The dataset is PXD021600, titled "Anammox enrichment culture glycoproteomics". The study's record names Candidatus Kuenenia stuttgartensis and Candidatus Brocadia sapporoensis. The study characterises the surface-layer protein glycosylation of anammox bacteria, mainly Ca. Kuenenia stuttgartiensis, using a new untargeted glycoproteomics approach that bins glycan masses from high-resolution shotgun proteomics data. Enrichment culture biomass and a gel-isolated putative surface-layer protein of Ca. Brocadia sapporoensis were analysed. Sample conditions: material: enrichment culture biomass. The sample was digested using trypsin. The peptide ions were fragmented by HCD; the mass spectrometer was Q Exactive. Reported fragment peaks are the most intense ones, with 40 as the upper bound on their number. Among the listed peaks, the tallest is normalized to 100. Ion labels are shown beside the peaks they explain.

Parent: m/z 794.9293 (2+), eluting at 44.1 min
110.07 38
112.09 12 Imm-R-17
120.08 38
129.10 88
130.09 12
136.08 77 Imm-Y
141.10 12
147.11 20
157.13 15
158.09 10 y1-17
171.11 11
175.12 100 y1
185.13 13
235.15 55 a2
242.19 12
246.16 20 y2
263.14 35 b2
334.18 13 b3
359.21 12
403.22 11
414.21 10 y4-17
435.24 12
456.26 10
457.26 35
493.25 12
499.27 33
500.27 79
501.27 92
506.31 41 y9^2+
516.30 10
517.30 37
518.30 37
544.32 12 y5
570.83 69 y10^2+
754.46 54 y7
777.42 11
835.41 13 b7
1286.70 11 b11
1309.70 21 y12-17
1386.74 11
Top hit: VYADETRPLLQGAR (0.99)
Modified residues: none | Chemical formula: C69H113N21O22 | Calculated mass: 1587.8369 Da | Precursor mass error: +4.5 ppm | Bonds covered: 9 of 13 | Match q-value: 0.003 | Observed mass: 1587.844 Da | Order not shown by the fragments: V1-Y2, T6-R7, P8-L9, L10-Q11